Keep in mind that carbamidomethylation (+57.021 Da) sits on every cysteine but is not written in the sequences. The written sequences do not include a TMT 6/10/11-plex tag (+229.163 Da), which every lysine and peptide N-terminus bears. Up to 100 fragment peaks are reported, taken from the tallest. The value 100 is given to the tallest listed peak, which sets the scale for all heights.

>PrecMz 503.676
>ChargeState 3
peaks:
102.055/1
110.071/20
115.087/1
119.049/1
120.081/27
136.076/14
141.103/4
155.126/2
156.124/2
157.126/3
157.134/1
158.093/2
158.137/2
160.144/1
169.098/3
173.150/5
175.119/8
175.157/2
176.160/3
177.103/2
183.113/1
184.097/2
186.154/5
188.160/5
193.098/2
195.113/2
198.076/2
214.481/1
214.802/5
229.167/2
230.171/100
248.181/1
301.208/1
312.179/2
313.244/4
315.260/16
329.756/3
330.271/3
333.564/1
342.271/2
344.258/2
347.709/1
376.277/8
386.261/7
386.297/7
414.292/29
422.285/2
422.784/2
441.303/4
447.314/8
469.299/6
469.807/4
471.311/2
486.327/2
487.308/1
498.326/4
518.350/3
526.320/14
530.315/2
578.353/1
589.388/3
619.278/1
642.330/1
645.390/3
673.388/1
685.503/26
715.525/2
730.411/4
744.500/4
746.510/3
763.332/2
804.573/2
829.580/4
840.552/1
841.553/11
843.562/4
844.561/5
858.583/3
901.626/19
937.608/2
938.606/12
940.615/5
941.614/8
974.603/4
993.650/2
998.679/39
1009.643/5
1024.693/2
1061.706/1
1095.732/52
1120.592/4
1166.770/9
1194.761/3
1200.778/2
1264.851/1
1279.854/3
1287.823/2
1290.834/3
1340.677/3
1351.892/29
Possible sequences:
- LAPPPKKA (firm, 99%)
PTMs: only the fixed ones | Molecular formula: C63[13C]12H128N13[15N]3O15 | Explained intensity: 42% | Protein's organism: Homo sapiens
Interpreted peaks: {"cleaved tag": 230.171, "a1": 315.260, "y5³⁺": 333.564, "a2": 386.297, "b2": 414.292, "y2": 447.314, "y3": 804.573, "y4": 901.626, "y5": 998.679, "y6": 1095.732, "y7": 1166.770}

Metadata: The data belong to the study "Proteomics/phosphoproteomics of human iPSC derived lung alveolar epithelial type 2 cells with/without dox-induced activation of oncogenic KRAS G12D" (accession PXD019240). Organism(s): Homo sapiens. Proteins were cut into peptides with trypsin. Tandem mass spectra were obtained on Q Exactive HF-X. Multiply charged fragments may be listed at their singly charged m/z, since the data were charge-deconvoluted.